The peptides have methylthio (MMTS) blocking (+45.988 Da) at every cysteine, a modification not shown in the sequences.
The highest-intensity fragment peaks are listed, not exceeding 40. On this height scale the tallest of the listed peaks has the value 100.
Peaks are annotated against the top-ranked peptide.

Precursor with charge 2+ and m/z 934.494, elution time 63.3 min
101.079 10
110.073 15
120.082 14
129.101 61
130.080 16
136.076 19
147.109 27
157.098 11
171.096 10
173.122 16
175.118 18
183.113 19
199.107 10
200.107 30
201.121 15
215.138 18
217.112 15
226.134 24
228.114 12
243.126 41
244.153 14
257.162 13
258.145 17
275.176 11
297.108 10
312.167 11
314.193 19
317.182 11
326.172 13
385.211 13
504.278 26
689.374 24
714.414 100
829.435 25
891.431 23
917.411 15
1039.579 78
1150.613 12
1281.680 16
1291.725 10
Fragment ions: y4+ (504.278), y6+ +PL (714.414), y7+ +D (829.435), y9+ +PI (1039.579), y11+ +NQ (1281.680), y1-H2O+ (129.101), y2-H2O+ (257.162), y2-NH3+ (258.145), y10-NH3+ (1150.613), a2+ (215.138), PID internal (326.172)
Proposed sequence: IESTGVNQPIDPLTQQK
Posterior probability: 0.90
PTMs: none
Chemical formula: C80H134N22O29
Cleavages seen: 5 of 16
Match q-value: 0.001
Measured neutral mass: 1866.973 Da
Residues the ladder does not order: I1-V6, N7-Q8, P9-I10, P12-L13, T14-K17

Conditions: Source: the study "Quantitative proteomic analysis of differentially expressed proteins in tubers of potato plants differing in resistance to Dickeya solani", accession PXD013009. The biological source of the sample is Solanum tuberosum. Experimental condition: material: tuber tissue. The protease used was trypsin. Which instrument? Q Exactive.